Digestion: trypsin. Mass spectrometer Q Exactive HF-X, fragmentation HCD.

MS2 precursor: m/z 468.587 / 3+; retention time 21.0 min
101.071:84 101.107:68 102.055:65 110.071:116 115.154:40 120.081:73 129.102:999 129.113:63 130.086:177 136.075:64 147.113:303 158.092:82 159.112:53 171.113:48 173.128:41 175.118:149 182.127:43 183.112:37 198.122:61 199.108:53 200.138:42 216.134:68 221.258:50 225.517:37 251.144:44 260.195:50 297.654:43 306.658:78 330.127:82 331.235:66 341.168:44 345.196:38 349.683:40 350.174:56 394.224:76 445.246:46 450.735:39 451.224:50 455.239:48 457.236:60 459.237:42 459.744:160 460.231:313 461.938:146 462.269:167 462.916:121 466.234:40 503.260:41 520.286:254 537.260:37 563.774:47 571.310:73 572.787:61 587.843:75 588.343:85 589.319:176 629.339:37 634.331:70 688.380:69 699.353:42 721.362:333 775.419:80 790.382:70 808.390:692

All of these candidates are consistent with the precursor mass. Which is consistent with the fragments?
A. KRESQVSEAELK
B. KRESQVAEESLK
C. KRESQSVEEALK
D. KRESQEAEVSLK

Select C (KRESQSVEEALK). Number of matched b and y ions: 7 for A, 6 for B, 10 for C and 6 for D.

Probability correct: 0.99
Annotation:
immonium Q	101.071
a1+	101.107
immonium E	102.055
y1-H2O+	129.102
immonium R	129.113
y1-NH3+	130.086
y1+	147.113
b4++	251.144
y2+	260.195
b5-NH3++	306.658
int. EEA	330.127
y3+	331.235
b6-H2O++	349.683
b6-NH3++	350.174
precursor-NH3+++	462.916
b9++	537.260
b10-H2O++	563.774
y5-H2O+	571.310
b10++	572.787
y5+	589.319
b5+	629.339
y6+	688.380
b6-NH3+	699.353
y7+	775.419